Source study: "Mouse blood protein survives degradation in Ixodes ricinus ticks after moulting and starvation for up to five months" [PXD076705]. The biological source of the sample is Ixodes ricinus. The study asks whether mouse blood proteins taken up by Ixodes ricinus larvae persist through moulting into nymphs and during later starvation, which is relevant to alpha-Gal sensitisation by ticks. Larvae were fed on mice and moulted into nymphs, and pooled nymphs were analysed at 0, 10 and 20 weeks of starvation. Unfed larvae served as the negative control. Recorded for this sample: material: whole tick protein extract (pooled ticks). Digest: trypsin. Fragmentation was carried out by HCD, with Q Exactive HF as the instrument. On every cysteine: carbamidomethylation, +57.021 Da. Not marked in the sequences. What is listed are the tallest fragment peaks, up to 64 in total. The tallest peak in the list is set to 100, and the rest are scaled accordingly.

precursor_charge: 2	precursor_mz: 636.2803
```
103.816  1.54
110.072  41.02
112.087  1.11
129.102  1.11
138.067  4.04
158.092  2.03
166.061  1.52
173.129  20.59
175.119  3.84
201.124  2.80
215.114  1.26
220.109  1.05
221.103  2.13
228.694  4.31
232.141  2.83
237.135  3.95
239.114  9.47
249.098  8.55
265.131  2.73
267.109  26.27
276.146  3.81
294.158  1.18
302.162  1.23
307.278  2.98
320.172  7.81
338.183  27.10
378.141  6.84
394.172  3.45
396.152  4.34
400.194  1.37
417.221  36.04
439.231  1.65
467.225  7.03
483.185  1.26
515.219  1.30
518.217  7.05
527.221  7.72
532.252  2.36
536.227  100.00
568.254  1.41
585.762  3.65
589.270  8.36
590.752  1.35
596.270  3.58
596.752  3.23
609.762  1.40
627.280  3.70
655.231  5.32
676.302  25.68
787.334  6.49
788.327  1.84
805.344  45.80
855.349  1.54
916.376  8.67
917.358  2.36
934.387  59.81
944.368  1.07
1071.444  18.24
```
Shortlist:
1) TVHEESGDGQGR (90%)
Modifications: none
Molecular formula: C49H78N18O22
Explained intensity: 91%
Bond coverage: 10 of 11
Protein's organism: Ixodes ricinus
Specificity: one end was not made by the enzyme
Residues the ladder does not order: G9-Q10
Annotated peaks: 110.072 [immonium H] | 112.087 [immonium R-NH3] | 158.092 [y1-NH3] | 173.129 [a2] | 175.119 [y1] | 201.124 [b2] | 215.114 [y2-NH3] | 232.141 [y2] | 237.135 [int VH] | 239.114 [int HE-CO] | 249.098 [int HE-H2O] | 267.109 [int HE] | 320.172 [b3-H2O] | 338.183 [b3] | 378.141 [int HEE-H2O] | 394.172 [y8-H2O++] | 396.152 [int HEE] | 400.194 [y4-NH3] | 417.221 [y4] | 439.231 [a4] | 467.225 [b4] | 483.185 [int HEES] | 515.219 [y5-NH3] | 527.221 [y10-H2O++] | 532.252 [y5] | 536.227 [y10++] | 585.762 [y11++] | 589.270 [y6] | 596.270 [b5] | 627.280 [precursor-H2O++] | 676.302 [y7] | 787.334 [y8-H2O] | 805.344 [y8] | 855.349 [b8] | 916.376 [y9-H2O] | 917.358 [y9-NH3] | 934.387 [y9] | 1071.444 [y10]